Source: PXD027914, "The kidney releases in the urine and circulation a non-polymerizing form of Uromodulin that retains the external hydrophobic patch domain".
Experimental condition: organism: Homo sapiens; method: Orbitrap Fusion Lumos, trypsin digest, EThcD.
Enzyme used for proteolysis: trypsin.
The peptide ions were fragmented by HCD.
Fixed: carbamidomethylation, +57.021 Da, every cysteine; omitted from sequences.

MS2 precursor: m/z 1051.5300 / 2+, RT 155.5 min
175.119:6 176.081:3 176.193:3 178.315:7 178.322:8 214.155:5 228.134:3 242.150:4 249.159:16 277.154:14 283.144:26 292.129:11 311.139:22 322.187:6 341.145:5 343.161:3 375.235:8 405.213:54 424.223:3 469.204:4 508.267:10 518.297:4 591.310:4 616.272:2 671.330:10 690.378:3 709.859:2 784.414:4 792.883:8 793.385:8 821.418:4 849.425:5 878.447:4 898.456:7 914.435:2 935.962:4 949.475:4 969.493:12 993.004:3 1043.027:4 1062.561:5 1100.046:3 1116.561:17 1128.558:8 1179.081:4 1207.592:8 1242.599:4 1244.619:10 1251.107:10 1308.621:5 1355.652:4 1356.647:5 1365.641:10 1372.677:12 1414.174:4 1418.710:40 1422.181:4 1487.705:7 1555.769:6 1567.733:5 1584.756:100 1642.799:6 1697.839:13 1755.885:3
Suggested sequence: IYQLPDQQFANLYWFR
Confidence in the match: 50%
Competing matches: LYQLPDQQFANLYWFR (50%)
Measured neutral mass: 2101.045 Da
Peak assignments under the best match: 1584.756: y12 | 405.213: b3 | 1116.561: y8 | 249.159: a2 | 277.154: b2 | 1697.839: y13 | 1372.677: y10 | 969.493: y7 | 292.129: internal YQ | 671.330: y4 | 508.267: y3 | 1244.619: y9 | 793.385: y12++ M+1 | 792.883: y12++ | 898.456: y6 | 1487.705: y11 | 175.119: y1 | 322.187: y2 | 214.155: internal QL-CO | 849.425: y13++ | 1356.647: y10-NH3 M+1 | 341.145: internal PDQ | 1567.733: y12-NH3 | 1355.652: y10-NH3 | 518.297: b4 | 784.414: y5 | 242.150: internal QL | 469.204: internal PDQQ | 228.134: internal NL | 616.272: internal PDQQF
Apparently also in the isolation window: FYINDSGTGNTLDLSHPCVLQMVTDSLR [z=3] - 311.139: b2 | 375.235: y3 | 424.223: b3 | 591.310: y5 | 690.378: y6 | 821.418: y7 | 949.475: y8 | 1062.561: y9 | 1418.710: y12 | 1555.769: y13 | 1642.799: y14 | 1755.885: y15